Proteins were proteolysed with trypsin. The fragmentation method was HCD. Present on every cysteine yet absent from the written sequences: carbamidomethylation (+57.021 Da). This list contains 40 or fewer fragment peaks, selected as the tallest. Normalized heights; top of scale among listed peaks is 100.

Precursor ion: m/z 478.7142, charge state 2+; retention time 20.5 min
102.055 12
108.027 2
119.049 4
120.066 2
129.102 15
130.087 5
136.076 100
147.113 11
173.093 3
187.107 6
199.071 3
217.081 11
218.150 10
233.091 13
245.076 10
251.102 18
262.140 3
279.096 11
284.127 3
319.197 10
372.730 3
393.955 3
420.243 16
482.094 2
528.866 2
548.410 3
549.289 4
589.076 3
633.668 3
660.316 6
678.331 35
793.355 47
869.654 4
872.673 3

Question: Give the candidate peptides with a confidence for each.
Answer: YDEETTAK
Confidence in the match: 99%
Next best: nothing close

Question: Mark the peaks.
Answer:
Imm-Y 136.08
y(7) 793.36
y(6) 678.33
a(2) 251.10
y(4) 420.24
y(1)-H2O 129.10
Imm-E 102.06
y(1) 147.11
b(2) 279.10
int. DE-CO 217.08
int. DE 245.08
y(2) 218.15
y(3) 319.20
y(6)-H2O 660.32
y(1)-NH3 130.09
y(5) 549.29
int. TA 173.09

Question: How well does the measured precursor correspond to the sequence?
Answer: Theoretical m/z 478.7140; mass error +0.4 ppm.

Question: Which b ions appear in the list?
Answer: b2.